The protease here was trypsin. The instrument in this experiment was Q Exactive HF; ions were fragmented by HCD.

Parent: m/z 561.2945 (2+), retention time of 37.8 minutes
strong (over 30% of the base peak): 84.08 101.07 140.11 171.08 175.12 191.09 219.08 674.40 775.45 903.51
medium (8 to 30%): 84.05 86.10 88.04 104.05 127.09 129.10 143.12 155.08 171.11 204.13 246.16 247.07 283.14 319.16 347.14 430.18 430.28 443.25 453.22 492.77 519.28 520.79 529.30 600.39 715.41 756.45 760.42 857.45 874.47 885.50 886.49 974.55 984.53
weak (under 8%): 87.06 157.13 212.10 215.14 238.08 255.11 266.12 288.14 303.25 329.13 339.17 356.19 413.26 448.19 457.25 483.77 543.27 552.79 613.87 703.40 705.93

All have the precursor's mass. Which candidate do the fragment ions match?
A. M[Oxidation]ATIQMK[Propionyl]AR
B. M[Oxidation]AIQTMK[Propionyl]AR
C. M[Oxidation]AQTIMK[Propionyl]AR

C = M[Oxidation]AQTIMK[Propionyl]AR.

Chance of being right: 90%
Annotated peaks:
y1+ 175.12
y2+ 246.16
y3+ 430.28
y5+ 674.40
y6+ 775.45
y7+ 903.51
y8+ 974.55
b2+ 219.08
b3+ 347.14
b4+ 448.19
y3-NH3+ 413.26
y7-H2O+ 885.50
y7-NH3+ 886.49
y7-H2O++ 443.25
b2-CH4SO+ 155.08
b3-CH4SO+ 283.14
b3-H2O+ 329.13
b4-H2O+ 430.18
b5-H2O+ 543.27
a2+ 191.09
p-CH4SO++ 529.30
p-NH3++ 552.79
internal TI 215.14
immonium Q-NH3 84.05
immonium L/I 86.10
immonium Q 101.07
immonium M 104.05